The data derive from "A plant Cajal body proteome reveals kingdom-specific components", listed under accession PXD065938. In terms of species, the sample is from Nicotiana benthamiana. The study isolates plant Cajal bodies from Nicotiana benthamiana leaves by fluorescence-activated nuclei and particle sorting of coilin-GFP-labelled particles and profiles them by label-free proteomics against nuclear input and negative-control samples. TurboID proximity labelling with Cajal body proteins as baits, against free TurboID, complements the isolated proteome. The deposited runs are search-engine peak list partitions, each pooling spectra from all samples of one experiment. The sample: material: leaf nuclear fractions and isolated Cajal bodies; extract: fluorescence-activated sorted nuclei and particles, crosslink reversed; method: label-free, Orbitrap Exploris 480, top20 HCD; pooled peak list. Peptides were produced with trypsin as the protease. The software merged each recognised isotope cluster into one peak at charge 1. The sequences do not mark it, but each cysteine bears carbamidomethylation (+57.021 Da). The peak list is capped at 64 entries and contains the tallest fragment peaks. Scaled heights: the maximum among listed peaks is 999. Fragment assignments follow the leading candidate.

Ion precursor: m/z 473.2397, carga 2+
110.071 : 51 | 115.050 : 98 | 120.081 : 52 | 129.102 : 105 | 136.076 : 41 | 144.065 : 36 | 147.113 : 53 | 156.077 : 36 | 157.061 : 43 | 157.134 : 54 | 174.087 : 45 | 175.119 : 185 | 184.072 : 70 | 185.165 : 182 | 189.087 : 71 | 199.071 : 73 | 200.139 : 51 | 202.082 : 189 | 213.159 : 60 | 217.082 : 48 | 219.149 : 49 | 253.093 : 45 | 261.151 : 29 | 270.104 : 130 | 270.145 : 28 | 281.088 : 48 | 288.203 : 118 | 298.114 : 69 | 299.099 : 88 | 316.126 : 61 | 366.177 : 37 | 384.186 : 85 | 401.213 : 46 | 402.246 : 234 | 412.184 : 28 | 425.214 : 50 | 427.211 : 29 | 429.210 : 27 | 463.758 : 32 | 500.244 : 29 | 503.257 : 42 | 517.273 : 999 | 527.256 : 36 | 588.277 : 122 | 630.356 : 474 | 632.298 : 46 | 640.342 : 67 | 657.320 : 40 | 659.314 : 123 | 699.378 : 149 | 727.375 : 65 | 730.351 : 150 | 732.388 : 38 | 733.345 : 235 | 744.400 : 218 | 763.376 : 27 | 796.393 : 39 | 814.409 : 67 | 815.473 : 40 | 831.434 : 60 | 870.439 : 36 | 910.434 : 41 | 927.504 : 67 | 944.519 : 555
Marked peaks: 175.119 is y1+, 288.203 is y2+, 402.246 is y3+, 517.273 is y4+, 630.356 is y5+, 744.400 is y6+, 831.434 is y7+, 115.050 is b2+, 202.082 is b3+, 316.126 is b4+, 429.210 is b5+, 500.244 is y4-NH3+, 727.375 is y6-NH3+, 814.409 is y7-NH3+, 870.439 is y8-H2O+, 184.072 is b3-H2O+, 298.114 is b4-H2O+, 299.099 is b4-NH3+, 412.184 is b5-NH3+, 174.087 is a3+, 401.213 is a5+
First choice: GGSNIDNIR (prob. 0.99)
Chemical formula: C37H64N14O15
Mass error: -2.9 ppm
Intensity explained: 49%
Cleavages seen: 7 of 8
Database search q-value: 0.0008
Order not shown by the fragments: none